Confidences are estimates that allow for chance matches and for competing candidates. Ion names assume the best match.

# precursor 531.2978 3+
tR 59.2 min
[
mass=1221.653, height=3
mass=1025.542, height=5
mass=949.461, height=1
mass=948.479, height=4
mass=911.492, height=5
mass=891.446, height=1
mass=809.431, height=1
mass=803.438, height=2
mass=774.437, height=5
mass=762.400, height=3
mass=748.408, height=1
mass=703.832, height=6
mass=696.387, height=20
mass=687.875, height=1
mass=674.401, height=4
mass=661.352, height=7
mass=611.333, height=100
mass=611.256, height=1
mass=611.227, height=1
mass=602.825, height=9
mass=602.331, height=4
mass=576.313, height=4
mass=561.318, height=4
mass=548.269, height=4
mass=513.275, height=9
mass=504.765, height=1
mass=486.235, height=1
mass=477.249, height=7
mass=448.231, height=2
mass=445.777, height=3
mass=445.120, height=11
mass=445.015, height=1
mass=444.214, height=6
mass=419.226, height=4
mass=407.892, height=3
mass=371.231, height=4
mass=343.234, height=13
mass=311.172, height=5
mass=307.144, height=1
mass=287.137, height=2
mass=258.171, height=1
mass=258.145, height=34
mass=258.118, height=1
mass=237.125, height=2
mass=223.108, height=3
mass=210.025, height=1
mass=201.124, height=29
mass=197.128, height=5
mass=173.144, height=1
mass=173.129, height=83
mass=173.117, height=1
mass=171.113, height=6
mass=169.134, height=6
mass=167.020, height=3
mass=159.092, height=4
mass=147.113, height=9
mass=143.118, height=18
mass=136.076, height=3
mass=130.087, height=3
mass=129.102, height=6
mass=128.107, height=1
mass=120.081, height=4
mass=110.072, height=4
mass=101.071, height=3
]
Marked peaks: 147.113 is y1; 419.226 is y4; 548.269 is y5; 661.352 is y6; 774.437 is y7; 911.492 is y8; 1025.542 is y9; 513.275 is y9++; 1221.653 is y11; 611.333 is y11++; 696.387 is y13++; 201.124 is b2; 258.145 is b3; 371.231 is b4; 129.102 is y1-H2O; 130.087 is y1-NH3; 504.765 is y9-NH3++; 602.331 is y11-H2O++; 602.825 is y11-NH3++; 687.875 is y13-NH3++; 173.129 is a2; 343.234 is a4; 143.118 is internal LG-CO; 169.134 is internal PV-CO; 171.113 is internal LG; 197.128 is internal PV; 311.172 is internal PVN; 448.231 is internal PVNH; 561.318 is internal PVNHL; 674.401 is internal PVNHLI; 101.071 is Imm-Q; 110.072 is Imm-H
Suggested sequence: SLGIPVNHLIEGSQK (99%)
Modified residues: none
Molecular formula: C70H118N20O22
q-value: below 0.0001
Source protein: Secretoglobin family 3A member 1 (SCGB3A1, Q96QR1)
Location: 63-77
Species: Homo sapiens

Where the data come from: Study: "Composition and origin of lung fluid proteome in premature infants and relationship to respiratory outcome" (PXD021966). The sample was taken from Homo sapiens. Global proteomics of tracheal aspirate and plasma from intubated extremely premature infants with lung injury, to find the composition and origin of lung fluid proteins and candidate biomarkers of later respiratory outcome. This deposit contains tracheal aspirate and plasma runs from different infants. Experimental condition: material: tracheal aspirate; clinical group: intubated premature infant with lung injury. The proteins underwent trypsin digestion. Peptides were fragmented with HCD and the spectra were recorded on Q Exactive.